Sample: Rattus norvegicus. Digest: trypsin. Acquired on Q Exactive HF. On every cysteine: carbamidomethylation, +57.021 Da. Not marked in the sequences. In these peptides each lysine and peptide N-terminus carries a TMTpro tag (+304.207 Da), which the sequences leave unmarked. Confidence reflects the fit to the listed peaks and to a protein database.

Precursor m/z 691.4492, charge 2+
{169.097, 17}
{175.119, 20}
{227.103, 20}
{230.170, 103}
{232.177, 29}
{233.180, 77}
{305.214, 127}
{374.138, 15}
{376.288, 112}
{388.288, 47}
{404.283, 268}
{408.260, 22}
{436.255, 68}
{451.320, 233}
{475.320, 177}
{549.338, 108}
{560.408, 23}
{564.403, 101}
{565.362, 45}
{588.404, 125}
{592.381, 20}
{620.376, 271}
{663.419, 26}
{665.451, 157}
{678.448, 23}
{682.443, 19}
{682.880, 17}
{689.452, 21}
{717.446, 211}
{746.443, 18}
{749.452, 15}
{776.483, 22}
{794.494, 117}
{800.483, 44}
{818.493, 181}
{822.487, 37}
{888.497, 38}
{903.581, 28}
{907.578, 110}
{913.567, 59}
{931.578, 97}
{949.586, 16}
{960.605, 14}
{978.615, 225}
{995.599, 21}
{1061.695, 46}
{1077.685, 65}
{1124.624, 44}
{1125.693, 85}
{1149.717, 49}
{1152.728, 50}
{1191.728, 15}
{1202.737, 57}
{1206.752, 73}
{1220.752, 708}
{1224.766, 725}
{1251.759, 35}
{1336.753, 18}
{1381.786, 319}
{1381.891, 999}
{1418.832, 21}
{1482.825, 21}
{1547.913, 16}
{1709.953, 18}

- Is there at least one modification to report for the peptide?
  No reportable modification.

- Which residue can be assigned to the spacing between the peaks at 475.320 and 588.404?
  For a gap of 113.084, the match is leucine or isoleucine (L/I), with residue mass 113.084.

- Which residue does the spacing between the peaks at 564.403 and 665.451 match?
  gap=101.048; residue=threonine (T); residue mass=101.048

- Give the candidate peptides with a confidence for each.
  VALETLK (firm)

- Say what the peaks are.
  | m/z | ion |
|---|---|
| 305.21 | intact tag |
| 376.29 | a1+ |
| 404.28 | b1+ |
| 451.32 | y1+ |
| 475.32 | b2+ |
| 560.41 | a3+ |
| 564.40 | y2+ |
| 588.40 | b3+ |
| 665.45 | y3+ |
| 682.44 | parent-H2O++ |
| 689.45 | a4+ |
| 717.45 | b4+ |
| 776.48 | y4-H2O+ |
| 794.49 | y4+ |
| 800.48 | b5-H2O+ |
| 818.49 | b5+ |
| 903.58 | a6+ |
| 907.58 | y5+ |
| 913.57 | b6-H2O+ |
| 931.58 | b6+ |
| 960.61 | y6-H2O+ |
| 978.62 | y6+ |
| 1381.89 | parent+ |